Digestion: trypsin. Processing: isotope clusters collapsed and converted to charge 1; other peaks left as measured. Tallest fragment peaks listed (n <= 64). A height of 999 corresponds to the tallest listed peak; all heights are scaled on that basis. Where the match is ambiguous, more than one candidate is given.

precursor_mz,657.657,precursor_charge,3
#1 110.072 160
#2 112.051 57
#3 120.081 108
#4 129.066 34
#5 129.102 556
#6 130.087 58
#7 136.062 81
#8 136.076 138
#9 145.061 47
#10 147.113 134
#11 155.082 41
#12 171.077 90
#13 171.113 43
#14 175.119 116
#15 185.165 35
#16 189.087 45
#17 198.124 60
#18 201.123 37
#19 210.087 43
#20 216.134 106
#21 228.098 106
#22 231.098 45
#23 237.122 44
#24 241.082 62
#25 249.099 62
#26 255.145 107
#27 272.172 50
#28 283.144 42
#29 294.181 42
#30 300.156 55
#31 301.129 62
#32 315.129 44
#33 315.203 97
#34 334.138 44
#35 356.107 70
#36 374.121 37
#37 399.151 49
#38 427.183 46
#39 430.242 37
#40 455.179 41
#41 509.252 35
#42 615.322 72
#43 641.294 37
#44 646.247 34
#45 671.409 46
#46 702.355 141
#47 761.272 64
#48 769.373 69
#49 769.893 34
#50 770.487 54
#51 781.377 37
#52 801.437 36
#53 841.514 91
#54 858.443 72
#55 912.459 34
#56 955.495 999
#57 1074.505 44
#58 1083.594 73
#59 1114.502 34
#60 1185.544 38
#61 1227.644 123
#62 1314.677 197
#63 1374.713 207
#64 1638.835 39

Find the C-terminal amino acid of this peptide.
R, arginine.

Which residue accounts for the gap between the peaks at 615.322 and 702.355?
A residue mass of 87.032, that of serine (S), matches the observed gap of 87.033.

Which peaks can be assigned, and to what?
120.081 = imm. F, 136.076 = imm. Y, 145.061 = b2, 155.082 = int PG, 171.077 = int ST-H2O, 175.119 = y1, 189.087 = int ST, 198.124 = int SK-H2O, 216.134 = int SK, 228.098 = b3-H2O, 255.145 = y2-NH3, 272.172 = y2, 315.129 = b4-H2O, 430.242 = y4, 615.322 = y6, 702.355 = y7, 858.443 = y9, 955.495 = y10, 1083.594 = y11, 1227.644 = y13, 1374.713 = y14, 1638.835 = y16

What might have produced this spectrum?
GSTSTYFGSKPGVSGQSAPR
Conf.: secure
Other contenders: none

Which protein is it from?
SWI/SNF-related matrix-associated actin-dependent regulator of chromatin subfamily A containing DEAD/H box 1 homolog (LOC118269232, A0A9R0D4N5, Spodoptera frugiperda), residues 145 to 164; it is shared, with other genes numbering 1.

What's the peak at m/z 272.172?
Assignment for m/z 272.172: y2, i.e. the last 2 residues (PR), charge 1+.